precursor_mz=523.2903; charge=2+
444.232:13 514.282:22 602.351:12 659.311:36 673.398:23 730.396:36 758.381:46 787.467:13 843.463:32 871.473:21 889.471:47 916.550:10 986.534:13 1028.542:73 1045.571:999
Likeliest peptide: RSEAASGVLR
Probability: 90%
Elemental formula: C42H76N16O15 | Calculated monoisotopic mass: 1044.5676 Da | Mass error: -1.5 ppm | Intensity explained: 89% | Bonds covered: 6 of 9 | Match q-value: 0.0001 | Neutral mass: 1044.566 Da | Order not shown by the fragments: S2-E3, A5-G7
Peak identities: 602.351: y6, 673.398: y7, 889.471: y9, 659.311: b7, 758.381: b8, 871.473: b9, 843.463: a9, 514.282: precursor-18^2, 1045.571: precursor

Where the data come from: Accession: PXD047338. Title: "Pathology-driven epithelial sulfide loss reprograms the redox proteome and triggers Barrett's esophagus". The sample under study is from Homo sapiens. The sample: material: esophageal biopsy. Proteins were proteolysed with trypsin. MS used: timsTOF Pro 2.